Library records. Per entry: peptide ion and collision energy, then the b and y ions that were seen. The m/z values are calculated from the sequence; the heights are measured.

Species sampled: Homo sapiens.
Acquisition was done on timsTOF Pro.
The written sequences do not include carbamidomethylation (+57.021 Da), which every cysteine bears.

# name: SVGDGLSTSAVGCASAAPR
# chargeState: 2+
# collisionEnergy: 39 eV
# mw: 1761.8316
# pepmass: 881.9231
M/Z|Intensity|Ion
272.172|50|y2+
343.209|27|y3+
359.156|42|b4+
414.246|68|y4+
416.178|27|b5+
501.278|42|y5+
529.262|22|b6+
572.315|80|y6+
616.294|26|b7+
717.341|39|b8+
732.346|31|y7+
789.367|100|y8+
804.373|35|b9+
875.411|38|b10+
888.436|70|y9+
959.473|19|y10+
974.479|32|b11+
1031.500|8|b12+
1046.505|32|y11+
1147.552|26|y12+
1234.584|13|y13+
1347.669|28|y14+
1491.674|6|b17+

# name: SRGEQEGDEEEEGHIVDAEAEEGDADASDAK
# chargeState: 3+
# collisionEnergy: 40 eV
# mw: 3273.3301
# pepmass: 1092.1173
M/Z|Intensity|Ion
491.246|85|y5+
677.310|62|y7+
785.306|34|b14++
792.337|39|y8+
841.848|100|b15++
891.382|34|b16++
948.896|38|b17++
978.401|80|y10+
1148.975|88|b21++
1178.481|58|y12+
1294.523|50|y25++
1392.553|38|b26++
1529.101|79|b29++

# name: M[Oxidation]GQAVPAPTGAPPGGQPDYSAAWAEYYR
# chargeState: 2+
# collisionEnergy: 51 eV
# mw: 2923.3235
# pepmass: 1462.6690
M/Z|Intensity|Ion
333.123|83|b3+
404.160|78|b4+
501.246|60|y3+
503.228|100|b5+
600.281|65|b6+
630.288|58|y4+
671.318|61|b7+
701.325|58|y5+
887.405|14|y6+
958.442|64|y7+
997.477|68|b11+
1094.530|85|b12+
1116.511|69|y9+
1491.654|29|y12+

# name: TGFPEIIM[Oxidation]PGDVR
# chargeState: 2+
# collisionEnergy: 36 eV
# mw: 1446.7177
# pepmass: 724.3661
M/Z|Intensity|Ion
274.187|86|y2+
306.145|53|b3+
389.214|41|y3+
532.240|42|b5+
543.289|51|y5+
690.324|52|y6+
803.408|48|y7+
916.492|24|y8+
1059.518|100|b10+
1142.587|29|y10+